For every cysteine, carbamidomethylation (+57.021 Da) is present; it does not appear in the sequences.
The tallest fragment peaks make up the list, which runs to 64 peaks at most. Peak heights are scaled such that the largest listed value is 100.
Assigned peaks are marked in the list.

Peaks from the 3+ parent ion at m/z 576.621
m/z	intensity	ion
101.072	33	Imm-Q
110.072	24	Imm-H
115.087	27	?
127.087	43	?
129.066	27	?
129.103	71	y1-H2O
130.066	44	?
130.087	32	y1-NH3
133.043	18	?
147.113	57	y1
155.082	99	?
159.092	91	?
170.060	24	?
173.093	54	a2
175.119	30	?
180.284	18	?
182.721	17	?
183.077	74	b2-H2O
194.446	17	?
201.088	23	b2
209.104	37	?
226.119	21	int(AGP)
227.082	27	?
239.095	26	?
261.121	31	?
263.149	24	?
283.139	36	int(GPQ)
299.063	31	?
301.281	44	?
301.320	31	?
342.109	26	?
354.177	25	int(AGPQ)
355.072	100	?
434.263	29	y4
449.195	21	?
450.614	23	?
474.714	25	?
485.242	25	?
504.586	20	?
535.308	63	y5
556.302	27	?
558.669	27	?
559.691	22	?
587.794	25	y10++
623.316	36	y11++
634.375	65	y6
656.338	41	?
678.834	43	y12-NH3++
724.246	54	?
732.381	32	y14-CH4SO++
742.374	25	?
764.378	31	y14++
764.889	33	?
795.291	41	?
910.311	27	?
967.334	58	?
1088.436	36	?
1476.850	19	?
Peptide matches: {"EAGPQAHM(ox)QQVTSSLK": 0.90}
Modifications: oxidation on M8
Chemical formula: C71H118N22O26S
Calculated mass: 1726.8308 Da
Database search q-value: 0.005
Measured neutral mass: 1726.841 Da
Probably mixed in: WGDACDNCR [z=2] - y1 175.119, y3 449.195, y5 724.246, y6 795.291, y7 910.311, y8 967.334

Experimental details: This sample is of Homo sapiens origin. Recorded for this sample: material: articular cartilage; clinical group: normal (Collins grade 0-1); treatment: no treatment; time: 21 days culture; medium: low-glucose phenol red-free DMEM. Enzymatic digestion was performed using trypsin. Tandem mass spectra were obtained on Q Exactive HF-X by means of HCD fragmentation.